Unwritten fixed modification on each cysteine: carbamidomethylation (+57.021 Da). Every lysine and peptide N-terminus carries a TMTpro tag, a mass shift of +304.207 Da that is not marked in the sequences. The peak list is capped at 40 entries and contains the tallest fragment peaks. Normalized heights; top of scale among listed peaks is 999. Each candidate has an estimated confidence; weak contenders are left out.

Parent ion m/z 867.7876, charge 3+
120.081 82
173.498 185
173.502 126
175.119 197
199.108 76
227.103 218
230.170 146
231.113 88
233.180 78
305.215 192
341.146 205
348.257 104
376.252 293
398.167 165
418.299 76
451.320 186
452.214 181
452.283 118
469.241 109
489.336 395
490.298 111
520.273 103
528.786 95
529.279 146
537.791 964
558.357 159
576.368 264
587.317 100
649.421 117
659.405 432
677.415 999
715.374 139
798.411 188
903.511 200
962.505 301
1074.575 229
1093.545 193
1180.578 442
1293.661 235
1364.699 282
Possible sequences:
#1 ALSTPENGVALSM(+15.99)FMQNTLTR - 50%
#2 ALSTPENGVALSMFM(+15.99)QNTLTR - 35%
The fragments leave the site open.
Organism: Rattus norvegicus
Neutral mass: 2600.341 Da
Annotation, taking the likeliest candidate: 120.081 is immonium F, 175.119 is y1, 199.108 is internal-TP, 227.103 is internal-PE, 305.215 is intact tag, 341.146 is internal-PEN, 348.257 is a1, 376.252 is b1, 398.167 is internal-PENG, 489.336 is b2, 490.298 is y4, 558.357 is b3-H2O, 576.368 is b3, 587.317 is y5-NH3, 649.421 is a4, 659.405 is b4-H2O, 677.415 is b4, 715.374 is y6-NH3, 903.511 is b6, 1074.575 is b8, 1093.545 is y9-CH4SO, 1180.578 is y10-CH4SO, 1293.661 is y11-CH4SO, 1364.699 is y12-CH4SO

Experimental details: Sampled organism(s): Rattus norvegicus. Experimental condition: material: whole brain. The digest was prepared with trypsin. Recorded with HCD fragmentation (instrument: Orbitrap Fusion).